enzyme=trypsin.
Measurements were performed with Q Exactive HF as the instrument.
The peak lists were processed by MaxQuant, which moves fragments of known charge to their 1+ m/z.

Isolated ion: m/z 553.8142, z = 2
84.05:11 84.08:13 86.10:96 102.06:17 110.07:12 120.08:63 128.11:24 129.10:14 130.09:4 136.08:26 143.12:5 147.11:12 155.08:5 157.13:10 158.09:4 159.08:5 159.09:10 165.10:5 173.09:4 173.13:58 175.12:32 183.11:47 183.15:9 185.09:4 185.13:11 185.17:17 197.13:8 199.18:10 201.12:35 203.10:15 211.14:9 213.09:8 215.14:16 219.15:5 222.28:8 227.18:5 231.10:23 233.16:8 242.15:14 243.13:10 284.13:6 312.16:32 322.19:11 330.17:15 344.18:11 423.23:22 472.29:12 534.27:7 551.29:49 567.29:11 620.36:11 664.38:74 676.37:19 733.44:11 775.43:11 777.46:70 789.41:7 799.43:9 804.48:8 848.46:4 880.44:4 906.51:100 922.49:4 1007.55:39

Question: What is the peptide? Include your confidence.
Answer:
1. VTELLQTFR [99%]

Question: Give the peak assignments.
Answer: {"84.05": "imm. E-H2O", "86.10": "imm. L/I", "102.06": "imm. E", "120.08": "imm. F", "158.09": "y1-NH3+", "173.13": "a2+", "175.12": "y1+", "183.11": "b2-H2O+", "199.18": "internal-LL-CO", "201.12": "b2+", "203.10": "internal-TE-CO", "213.09": "internal-TE-H2O", "215.14": "internal-EL-CO", "227.18": "internal-LL", "231.10": "internal-TE", "242.15": "internal-LQ", "243.13": "internal-EL", "312.16": "b3-H2O+", "322.19": "y2+", "330.17": "b3+", "344.18": "internal-TEL", "423.23": "y3+", "534.27": "y4-NH3+", "551.29": "y4+", "664.38": "y5+", "777.46": "y6+", "906.51": "y7+", "1007.55": "y8+"}